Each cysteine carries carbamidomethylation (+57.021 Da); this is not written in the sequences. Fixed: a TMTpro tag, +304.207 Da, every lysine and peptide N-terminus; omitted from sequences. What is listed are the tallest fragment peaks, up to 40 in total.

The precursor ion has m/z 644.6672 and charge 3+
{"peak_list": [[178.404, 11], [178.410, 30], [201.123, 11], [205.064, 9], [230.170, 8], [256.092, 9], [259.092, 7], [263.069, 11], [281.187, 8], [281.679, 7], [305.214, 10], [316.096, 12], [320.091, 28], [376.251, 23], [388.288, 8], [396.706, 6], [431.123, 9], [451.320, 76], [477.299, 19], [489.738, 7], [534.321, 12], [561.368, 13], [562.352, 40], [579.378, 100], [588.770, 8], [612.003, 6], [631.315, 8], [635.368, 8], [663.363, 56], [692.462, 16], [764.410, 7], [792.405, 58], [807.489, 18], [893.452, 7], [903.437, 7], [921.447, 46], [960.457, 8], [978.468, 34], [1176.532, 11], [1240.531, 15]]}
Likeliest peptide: ATGEEEGM(+15.99)DIQK
Confidence in the match: 99%
Mods: oxidation on M8; Error: -0.3 ppm; Intensity explained: 82%; Protein: Protein LTV1 homolog (LTV1, Q96GA3); Organism: Homo sapiens
Matched peaks:
* 579.378 = y2+
* 451.320 = y1+
* 792.405 = b5+
* 663.363 = b4+
* 921.447 = b6+
* 562.352 = y2-NH3+
* 978.468 = b7+
* 320.091 = internal-GM(+15.99)D
* 376.251 = b1+
* 477.299 = b2+
* 807.489 = y4+
* 692.462 = y3+
* 1240.531 = b9+
* 561.368 = y2-H2O+
* 534.321 = b3+
* 263.069 = internal-M(+15.99)D
* 1176.532 = b9-CH4SO+
* 305.214 = intact tag
* 205.064 = internal-GM(+15.99)
* 960.457 = b7-H2O+
* 635.368 = a4+
* 259.092 = internal-EE
* 893.452 = a6+
* 764.410 = a5+
* 281.679 = y2-NH3++
* 903.437 = b6-H2O+

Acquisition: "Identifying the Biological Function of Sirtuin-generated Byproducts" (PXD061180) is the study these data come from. Taxonomy: Homo sapiens. Recorded for this sample: strain: HCT116; material: cell lysate; extract: soluble fraction after 48-58 °C heat gradient; multiplexed treatments: water control, O-acetyl-ADP-ribose, ADP-ribose, nicotinamide, NAD, AMP (1 mM each). Digestion: trypsin. How were the spectra acquired? On Orbitrap Fusion Lumos, using HCD.